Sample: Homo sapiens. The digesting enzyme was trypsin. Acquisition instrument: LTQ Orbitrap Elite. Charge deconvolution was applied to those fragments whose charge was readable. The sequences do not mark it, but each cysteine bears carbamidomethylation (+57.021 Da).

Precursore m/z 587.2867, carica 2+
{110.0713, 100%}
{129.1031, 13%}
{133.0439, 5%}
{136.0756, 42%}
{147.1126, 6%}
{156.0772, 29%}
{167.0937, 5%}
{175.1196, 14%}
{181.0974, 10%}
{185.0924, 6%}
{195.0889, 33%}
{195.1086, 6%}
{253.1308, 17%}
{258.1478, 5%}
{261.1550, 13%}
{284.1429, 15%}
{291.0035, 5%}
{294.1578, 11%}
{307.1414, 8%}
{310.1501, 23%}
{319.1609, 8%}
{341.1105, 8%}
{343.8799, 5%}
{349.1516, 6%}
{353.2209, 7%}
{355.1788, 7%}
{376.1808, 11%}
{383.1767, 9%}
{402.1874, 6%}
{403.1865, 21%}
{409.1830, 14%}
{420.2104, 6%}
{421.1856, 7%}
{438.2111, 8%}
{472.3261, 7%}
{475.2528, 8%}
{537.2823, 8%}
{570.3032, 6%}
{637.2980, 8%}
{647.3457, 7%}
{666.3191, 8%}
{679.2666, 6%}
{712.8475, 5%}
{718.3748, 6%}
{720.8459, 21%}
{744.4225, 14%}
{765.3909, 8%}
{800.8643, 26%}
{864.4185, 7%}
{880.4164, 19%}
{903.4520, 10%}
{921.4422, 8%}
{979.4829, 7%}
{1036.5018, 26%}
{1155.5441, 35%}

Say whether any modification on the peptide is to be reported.
Nope.

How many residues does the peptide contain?
It has 11 residues.

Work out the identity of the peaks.
156.08 y1, 253.13 y2, 310.15 y3, 438.21 y4, 537.28 y5, 666.32 y6, 765.39 y7, 880.42 y8, 979.48 y9, 1036.50 y10, 195.09 b2, 294.16 b3, 409.18 b4, 637.30 b6, 864.42 b8, 921.44 b9, 421.19 y4-17, 167.09 a2, 110.07 imm. H

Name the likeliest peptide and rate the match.
* HGVDVEVQGPH [99%]

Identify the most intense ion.
m/z 110.0713 = imm. H; the immonium ion of histidine.

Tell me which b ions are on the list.
b2, b3, b4, b6, b8 and b9.